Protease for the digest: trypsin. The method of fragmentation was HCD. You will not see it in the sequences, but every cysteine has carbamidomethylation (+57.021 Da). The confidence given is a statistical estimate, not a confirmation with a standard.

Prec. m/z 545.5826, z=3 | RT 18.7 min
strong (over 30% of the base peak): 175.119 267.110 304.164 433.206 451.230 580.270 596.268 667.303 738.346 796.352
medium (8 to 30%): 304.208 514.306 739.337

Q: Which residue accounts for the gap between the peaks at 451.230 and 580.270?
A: The residue matching the gap of 129.040 is glutamate (E), residue mass 129.043.

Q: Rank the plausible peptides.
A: HEAIETDTAAYEER [99%]

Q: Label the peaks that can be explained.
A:
y5 667.30
y4 596.27
y6 738.35
b5 580.27
b4 451.23
b7 796.35
y2 304.16
b2 267.11
y1 175.12
y3 433.21

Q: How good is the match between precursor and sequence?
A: The mass error is +2.4 ppm, as the calculated m/z is 545.5813.

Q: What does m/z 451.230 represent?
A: m/z 451.230, ion b4, the first 4 residues (HEAI), charge 1+.